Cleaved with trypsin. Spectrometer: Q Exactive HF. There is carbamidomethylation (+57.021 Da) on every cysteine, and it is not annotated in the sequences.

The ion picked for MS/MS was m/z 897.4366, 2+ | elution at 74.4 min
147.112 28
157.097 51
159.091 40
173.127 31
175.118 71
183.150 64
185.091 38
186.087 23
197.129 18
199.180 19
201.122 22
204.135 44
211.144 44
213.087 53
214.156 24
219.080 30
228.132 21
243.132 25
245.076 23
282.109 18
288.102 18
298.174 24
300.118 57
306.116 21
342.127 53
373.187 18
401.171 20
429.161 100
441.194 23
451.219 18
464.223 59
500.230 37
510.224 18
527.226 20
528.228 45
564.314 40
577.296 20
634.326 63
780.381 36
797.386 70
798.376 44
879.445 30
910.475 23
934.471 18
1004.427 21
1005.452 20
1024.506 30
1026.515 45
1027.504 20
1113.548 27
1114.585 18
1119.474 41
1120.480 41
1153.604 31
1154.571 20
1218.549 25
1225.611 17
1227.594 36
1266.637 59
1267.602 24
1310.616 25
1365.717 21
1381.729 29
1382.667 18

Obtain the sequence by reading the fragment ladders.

A precursor at m/z 897.4366 with charge 2+ means a neutral mass of 1792.859 Da.

y-ion series, C-terminus onward, starting at 19.018 (water plus a proton):
y1 147.112: +128.094 = K
y2 204.135: +57.023 = G
y4 464.223: +260.088 = perhaps E + M (order unknown)
y5 577.296: +113.073 = L/I
y6 634.326: +57.030 = G
y7 797.386: +163.060 = Y
y8 910.475: +113.089 = L/I
y9 1024.506: +114.031 = N
y11 1266.637: +242.131 = perhaps E + L/I, or K + N (order unknown)
y12 1365.717: +99.080 = V
What is left from the last y ion to MH+: 428.15 = a stretch that the mass alone does not identify

b series | from N-terminus | start H+ (1.007):
b2 185.091: +184.084 = perhaps P + S (order unknown)
b3 300.118: +115.027 = D
b4 429.161: +129.043 = E
b5 528.228: +99.067 = V

These steps get as far as [184.084 Da]DEV[242.131 Da]NLYGL[260.088 Da]GK, leaving the gaps open. Read L as L or I.

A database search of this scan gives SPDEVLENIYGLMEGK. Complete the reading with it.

SP weighs 184.085, for the gap of 184.084.
LE weighs 242.127, for the gap of 242.131.
ME weighs 260.083, for the gap of 260.088.
Total: 1792.855 Da calculated, 1792.859 Da from the precursor.

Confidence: 0.99
Peaks accounted for:
m/z 147.112: y1
m/z 157.097: a2
m/z 185.091: b2
m/z 204.135: y2
m/z 282.109: b3-H2O
m/z 300.118: b3
m/z 342.127: int. PDE
m/z 429.161: b4
m/z 441.194: int. PDEV
m/z 464.223: y4
m/z 510.224: b5-H2O
m/z 528.228: b5
m/z 577.296: y5
m/z 634.326: y6
m/z 797.386: y7
m/z 910.475: y8
m/z 1024.506: y9
m/z 1266.637: y11
m/z 1365.717: y12